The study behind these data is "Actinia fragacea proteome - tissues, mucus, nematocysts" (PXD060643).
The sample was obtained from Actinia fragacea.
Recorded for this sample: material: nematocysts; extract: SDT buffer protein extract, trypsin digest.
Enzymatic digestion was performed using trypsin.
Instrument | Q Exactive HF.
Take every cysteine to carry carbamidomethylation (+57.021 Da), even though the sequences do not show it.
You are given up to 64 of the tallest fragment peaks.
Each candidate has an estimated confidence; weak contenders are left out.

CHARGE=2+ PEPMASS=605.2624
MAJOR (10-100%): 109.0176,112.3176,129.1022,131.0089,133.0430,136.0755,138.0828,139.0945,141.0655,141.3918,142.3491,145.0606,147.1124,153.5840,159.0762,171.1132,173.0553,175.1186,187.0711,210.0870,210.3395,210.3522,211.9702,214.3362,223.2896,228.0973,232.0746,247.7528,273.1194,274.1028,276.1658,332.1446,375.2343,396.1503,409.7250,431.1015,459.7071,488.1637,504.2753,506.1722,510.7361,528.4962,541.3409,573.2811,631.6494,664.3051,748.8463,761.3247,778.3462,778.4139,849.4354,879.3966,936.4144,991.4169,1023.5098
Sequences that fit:
1. DGTGTNCEVTR (0.99)
Calculated monoisotopic mass: 1208.5092 Da
Mass error: +0.9 ppm
Bond coverage: 9 of 10
Protein match: Tetratricopeptide repeat protein 38 (LOC116298811, A0A6P8I7E4)
Position in protein: 362-372
Observed mass: 1208.510 Da
Order not shown by the fragments: D1-G2
Assignments: 133.0430 is immonium C(cam) | 145.0606 is a2 | 173.0553 is b2 | 175.1186 is y1 | 273.1194 is internal GTN | 274.1028 is b3 | 276.1658 is y2 | 375.2343 is y3 | 459.7071 is y8-H2O^2+ | 504.2753 is y4 | 664.3051 is y5 | 761.3247 is y6-NH3 | 778.3462 is y6 | 879.3966 is y7 | 936.4144 is y8